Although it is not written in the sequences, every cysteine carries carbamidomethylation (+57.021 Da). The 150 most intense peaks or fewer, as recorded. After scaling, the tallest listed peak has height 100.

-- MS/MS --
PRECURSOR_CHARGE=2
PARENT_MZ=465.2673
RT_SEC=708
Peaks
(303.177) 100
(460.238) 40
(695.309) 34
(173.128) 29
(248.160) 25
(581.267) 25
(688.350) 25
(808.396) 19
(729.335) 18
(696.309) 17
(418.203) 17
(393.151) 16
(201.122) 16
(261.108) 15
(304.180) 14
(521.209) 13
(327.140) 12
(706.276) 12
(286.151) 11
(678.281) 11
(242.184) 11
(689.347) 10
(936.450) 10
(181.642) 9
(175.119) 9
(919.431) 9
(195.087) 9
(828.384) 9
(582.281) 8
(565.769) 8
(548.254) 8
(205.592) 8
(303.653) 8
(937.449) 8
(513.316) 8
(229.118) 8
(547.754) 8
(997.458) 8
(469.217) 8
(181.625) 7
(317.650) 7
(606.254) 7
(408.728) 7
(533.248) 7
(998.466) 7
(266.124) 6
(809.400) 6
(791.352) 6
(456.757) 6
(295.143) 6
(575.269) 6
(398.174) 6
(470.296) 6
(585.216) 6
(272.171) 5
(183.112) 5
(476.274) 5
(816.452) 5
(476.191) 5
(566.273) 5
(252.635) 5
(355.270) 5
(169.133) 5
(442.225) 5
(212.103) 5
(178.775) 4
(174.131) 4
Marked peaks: 248.160 (y2 +TK); 460.238 (y4 +PD); 575.269 (y5 +D); 688.350 (y6 +I); 816.452 (y7 +K); 408.728 (y7++); 242.184 (b2 +LK); 355.270 (b3 +I); 470.296 (b4 +D); 442.225 (y4-H2O); 456.757 (parent-NH3++); 689.347 (y6 isotope)
Best candidate: LKIDPDTK [confident]
Mods: none | Elemental formula: C41H72N10O14 | Calculated monoisotopic mass: 928.5229 Da | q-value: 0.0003 | Protein match: DNA-directed RNA polymerase II subunit RPB11 (RPB11, P38902) | Taxon: Saccharomyces cerevisiae | Neutral mass: 928.520 Da | Stretches of unproven order: P5-D6, T7-K8

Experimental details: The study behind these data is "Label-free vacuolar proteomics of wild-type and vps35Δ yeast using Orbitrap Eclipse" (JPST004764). The biological material was derived from Saccharomyces cerevisiae. Sample conditions: strain: BY4741; material: isolated vacuoles; genotype: vps35 deletion; time: stationary phase. For digestion, trypsin was used. These are HCD spectra acquired on Orbitrap Eclipse.